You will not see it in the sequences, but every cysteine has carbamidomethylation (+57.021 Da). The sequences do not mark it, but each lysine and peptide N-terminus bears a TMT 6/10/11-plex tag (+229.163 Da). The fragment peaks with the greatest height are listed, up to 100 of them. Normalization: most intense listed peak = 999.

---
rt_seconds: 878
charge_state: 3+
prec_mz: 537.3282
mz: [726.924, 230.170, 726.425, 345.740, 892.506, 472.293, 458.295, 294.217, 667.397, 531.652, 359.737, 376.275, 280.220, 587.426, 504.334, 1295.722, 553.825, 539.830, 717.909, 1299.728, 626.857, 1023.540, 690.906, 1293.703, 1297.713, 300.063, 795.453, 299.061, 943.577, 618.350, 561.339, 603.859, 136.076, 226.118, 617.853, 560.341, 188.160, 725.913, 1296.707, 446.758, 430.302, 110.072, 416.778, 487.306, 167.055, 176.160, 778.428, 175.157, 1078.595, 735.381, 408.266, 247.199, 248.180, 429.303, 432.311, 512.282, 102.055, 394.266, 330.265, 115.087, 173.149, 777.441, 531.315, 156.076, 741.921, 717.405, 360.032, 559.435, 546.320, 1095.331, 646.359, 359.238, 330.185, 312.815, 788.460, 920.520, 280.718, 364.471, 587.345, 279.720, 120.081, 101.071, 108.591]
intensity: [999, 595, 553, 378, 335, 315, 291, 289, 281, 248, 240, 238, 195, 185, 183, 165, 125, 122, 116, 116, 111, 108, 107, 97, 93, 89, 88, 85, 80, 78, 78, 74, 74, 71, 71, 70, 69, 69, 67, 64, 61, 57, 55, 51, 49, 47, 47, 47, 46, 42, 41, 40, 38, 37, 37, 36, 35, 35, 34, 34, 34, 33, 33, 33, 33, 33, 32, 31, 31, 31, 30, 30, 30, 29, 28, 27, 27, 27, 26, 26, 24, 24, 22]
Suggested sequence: KMPQYQK
Confidence: firm
Could also be: none
Modifications: only the fixed ones | Elemental formula: C65[13C]12H127N14[15N]3O17S | Mass error: -0.2 ppm | Backbone bonds with an ion: 6 of 6 | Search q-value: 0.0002 | Source protein: Syntaxin-binding protein 1 (STXBP1, Q6R748) | Protein positions: 333-339 | Stretches of unproven order: none
Peak identities: 101.07 immonium Q; 136.08 immonium Y; 230.17 intact tag; 294.22 b1++; 359.74 b2++; 376.28 y1; 408.27 b3++; 446.76 y5++; 472.29 b4++; 487.31 y2-NH3; 504.33 y2; 512.28 y6++; 531.65 precursor-NH3+++; 553.83 b5++; 559.44 a1; 587.43 b1; 617.85 b6++; 618.35 b6++ M+1; 667.40 y3; 777.44 y4-H2O; 778.43 y4-NH3; 795.45 y4; 892.51 y5; 943.58 b4; 1023.54 y6

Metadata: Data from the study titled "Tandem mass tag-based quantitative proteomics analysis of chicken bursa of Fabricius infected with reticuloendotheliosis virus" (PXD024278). The sample analysed here came from Gallus gallus. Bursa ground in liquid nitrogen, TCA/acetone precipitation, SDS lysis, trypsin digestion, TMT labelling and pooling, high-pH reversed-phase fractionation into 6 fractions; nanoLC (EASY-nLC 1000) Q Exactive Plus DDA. Recorded for this sample: strain: specific-pathogen-free chicken; material: bursa of Fabricius; fraction: 5. Protease: trypsin. The mass spectrometer used was Q Exactive Plus, with HCD as the fragmentation method.